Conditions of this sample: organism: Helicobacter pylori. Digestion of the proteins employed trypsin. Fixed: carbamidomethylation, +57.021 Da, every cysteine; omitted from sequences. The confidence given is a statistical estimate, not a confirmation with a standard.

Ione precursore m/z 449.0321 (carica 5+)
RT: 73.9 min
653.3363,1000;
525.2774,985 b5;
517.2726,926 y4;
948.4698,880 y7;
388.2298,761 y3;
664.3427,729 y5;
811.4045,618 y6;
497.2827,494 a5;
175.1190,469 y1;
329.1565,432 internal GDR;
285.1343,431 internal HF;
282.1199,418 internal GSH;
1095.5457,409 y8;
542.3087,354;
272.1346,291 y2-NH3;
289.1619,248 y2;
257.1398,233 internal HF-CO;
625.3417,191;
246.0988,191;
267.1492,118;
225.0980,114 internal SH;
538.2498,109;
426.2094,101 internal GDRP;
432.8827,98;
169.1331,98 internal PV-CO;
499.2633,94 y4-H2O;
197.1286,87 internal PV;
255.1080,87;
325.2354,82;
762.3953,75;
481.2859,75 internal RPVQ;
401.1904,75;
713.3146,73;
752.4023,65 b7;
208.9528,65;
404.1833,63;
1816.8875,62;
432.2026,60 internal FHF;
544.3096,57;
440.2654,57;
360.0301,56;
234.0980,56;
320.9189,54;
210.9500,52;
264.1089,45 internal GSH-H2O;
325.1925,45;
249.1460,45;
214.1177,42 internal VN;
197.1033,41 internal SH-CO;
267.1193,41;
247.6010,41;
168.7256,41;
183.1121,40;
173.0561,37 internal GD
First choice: VGDRPVQIGSHFHFFEVNR
How sure: firm, 98%
Formula: C102H149N31O27 | Monoisotopic mass: 2240.1239 Da | Error: +0.1 ppm | Explained intensity: 74% | Specificity: one end was not made by the enzyme | Residues the ladder does not order: V1-P5, V6-Q7, I8-H11